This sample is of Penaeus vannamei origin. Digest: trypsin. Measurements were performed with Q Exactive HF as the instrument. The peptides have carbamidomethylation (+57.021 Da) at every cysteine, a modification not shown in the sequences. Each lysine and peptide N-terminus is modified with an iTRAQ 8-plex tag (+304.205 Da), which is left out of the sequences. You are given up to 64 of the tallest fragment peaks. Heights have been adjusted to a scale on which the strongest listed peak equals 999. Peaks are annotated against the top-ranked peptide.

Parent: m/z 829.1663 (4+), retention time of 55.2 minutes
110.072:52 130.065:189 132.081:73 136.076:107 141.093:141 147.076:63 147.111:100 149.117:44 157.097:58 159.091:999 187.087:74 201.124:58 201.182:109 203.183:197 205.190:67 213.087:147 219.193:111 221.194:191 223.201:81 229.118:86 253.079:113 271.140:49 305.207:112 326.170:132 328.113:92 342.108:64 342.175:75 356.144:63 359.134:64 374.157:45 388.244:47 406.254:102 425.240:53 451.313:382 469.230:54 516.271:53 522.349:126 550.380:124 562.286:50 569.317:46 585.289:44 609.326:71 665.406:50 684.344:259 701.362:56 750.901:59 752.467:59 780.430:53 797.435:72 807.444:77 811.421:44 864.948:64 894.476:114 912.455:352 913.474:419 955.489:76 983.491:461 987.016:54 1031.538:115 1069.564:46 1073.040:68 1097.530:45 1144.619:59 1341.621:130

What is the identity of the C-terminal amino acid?
K = lysine.

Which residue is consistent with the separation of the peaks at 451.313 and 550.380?
For a gap of 99.067, the match is valine (V), with residue mass 99.068.

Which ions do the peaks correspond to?
y1 +K (451.31), y2 +V (550.38), y3 +D (665.41), y4 +D (780.43), y5 +N (894.48), y6 +H (1031.54), y6++ (516.27), y7 +L (1144.62), y9++ +QE (701.36), y10++ +V (750.90), y11++ +L (807.44), y12++ +D (864.95), y13++ +P (913.47), y13+++ (609.33), y14++ +F (987.02), y16++ +GD (1073.04), b1 +T (406.25), b2 +Y (569.32), b3 +D (684.34), b4 +L (797.44), b5 +D (912.46), b6 +A (983.49), b9 +WGD (1341.62), int DL-CO (201.12), int PD (213.09), int DL (229.12), int PDL (326.17), int WGD (359.13), imm(H) (110.07), imm(Y) (136.08), imm(W) (159.09)

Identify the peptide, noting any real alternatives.
  TYDLDAWGDFPDLVQELHNDDVK | 99%

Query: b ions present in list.
b1, b2, b3, b4, b5, b6 and b9.

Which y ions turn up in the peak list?
y1, y2, y3, y4, y5, y6, y7, y9, y10, y11, y12, y13, y14 and y16.

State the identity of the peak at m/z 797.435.
mz=797.435; ion=b4; description=the first 4 residues (TYDL), charge 1+